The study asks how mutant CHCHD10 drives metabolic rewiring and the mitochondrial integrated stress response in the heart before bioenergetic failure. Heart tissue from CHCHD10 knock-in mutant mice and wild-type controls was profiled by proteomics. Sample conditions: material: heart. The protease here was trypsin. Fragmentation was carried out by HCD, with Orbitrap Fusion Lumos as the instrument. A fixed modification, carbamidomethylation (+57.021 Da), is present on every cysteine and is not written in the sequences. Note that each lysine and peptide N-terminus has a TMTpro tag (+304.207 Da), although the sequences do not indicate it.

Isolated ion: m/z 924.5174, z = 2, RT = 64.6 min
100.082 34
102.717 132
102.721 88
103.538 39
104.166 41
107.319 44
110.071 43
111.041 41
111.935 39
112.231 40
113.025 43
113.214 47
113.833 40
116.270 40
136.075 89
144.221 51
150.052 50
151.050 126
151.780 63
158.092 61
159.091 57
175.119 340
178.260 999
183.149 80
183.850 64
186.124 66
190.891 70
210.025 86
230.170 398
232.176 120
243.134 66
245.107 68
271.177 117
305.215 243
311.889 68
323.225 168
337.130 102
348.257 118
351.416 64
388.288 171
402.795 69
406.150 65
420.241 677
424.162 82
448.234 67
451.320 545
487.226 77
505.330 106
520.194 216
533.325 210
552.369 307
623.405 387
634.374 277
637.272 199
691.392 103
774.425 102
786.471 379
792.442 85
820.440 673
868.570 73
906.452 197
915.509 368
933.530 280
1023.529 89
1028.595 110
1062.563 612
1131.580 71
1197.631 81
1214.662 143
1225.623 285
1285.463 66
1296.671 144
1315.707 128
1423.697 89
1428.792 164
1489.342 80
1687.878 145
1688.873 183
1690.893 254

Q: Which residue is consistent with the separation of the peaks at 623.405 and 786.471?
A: Measured gap 163.066 versus residue mass 163.063: a match to tyrosine (Y).

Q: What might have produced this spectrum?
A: DITGELEYATK, 99%

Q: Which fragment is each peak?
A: 420.241 = b1 | 820.440 = b5 | 1062.563 = b7 | 451.320 = y1 | 623.405 = y3 | 786.471 = y4 | 915.509 = y5 | 552.369 = y2 | 1225.623 = b8 | 933.530 = b6 | 634.374 = b3 | 305.215 = tag ion | 533.325 = b2 | 1428.792 = y10 | 1296.671 = b9 | 1214.662 = y8 | 1315.707 = y9 | 1028.595 = y6 | 505.330 = a2 | 691.392 = b4 | 136.075 = immonium Y | 792.442 = a5 | 1197.631 = y8-NH3 | 243.134 = internal EL